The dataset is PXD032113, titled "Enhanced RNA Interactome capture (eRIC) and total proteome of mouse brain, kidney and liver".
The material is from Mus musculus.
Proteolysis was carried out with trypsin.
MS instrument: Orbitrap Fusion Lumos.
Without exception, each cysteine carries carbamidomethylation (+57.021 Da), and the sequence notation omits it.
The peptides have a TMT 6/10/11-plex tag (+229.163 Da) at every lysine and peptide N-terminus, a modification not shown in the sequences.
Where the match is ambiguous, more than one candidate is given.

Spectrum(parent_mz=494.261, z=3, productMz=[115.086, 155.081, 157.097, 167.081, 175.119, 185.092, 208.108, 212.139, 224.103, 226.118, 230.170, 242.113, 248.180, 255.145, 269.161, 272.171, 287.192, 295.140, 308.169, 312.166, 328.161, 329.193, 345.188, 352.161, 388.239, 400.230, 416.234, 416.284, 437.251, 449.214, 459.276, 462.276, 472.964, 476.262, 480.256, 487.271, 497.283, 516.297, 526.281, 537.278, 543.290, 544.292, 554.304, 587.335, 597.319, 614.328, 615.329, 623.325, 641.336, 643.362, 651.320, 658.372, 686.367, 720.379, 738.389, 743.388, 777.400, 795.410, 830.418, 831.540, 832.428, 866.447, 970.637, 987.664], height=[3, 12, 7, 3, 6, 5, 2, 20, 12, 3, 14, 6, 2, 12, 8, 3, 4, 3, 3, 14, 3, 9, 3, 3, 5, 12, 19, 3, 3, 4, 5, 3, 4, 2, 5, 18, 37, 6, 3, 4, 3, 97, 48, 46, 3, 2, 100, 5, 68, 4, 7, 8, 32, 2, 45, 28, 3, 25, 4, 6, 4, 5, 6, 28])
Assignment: GEAGAAGPSGPAGPR
Confidence: 0.99
Modified residues: only the fixed ones; Formula: C59[13C]4H102N19[15N]O21; Intensity explained: 85%; Bond coverage: 14 of 14; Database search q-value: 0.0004; Source protein: Collagen alpha-2(I) chain (Col1a2, Q01149); Residues: 700-714; Species: Mus musculus; Observed mass: 1479.761 Da; Stretches of unproven order: none
Ions assigned:
| m/z | ion |
|---|---|
| 155.081 | int(GP) |
| 157.097 | int(PS-CO) |
| 167.081 | int(PS-H2O) |
| 175.119 | y1 |
| 185.092 | int(PS) |
| 224.103 | int(GPS-H2O) |
| 226.118 | int(AGP) |
| 230.170 | tag ion |
| 242.113 | int(GPS) |
| 255.145 | y2-NH3 |
| 272.171 | y2 |
| 287.192 | b1 |
| 312.166 | y3-NH3 |
| 329.193 | y3 |
| 388.239 | a2 |
| 400.230 | y4 |
| 416.234 | b2 |
| 459.276 | a3 |
| 480.256 | y5-NH3 |
| 487.271 | b3 |
| 497.283 | y5 |
| 516.297 | a4 |
| 526.281 | b4-H2O |
| 537.278 | y6-NH3 |
| 544.292 | b4 |
| 554.304 | y6 |
| 587.335 | a5 |
| 597.319 | b5-H2O |
| 615.329 | b5 |
| 623.325 | y7-H2O |
| 641.336 | y7 |
| 658.372 | a6 |
| 686.367 | b6 |
| 720.379 | y8-H2O |
| 738.389 | y8 |
| 743.388 | b7 |
| 777.400 | y9-H2O |
| 795.410 | y9 |
| 866.447 | y10 |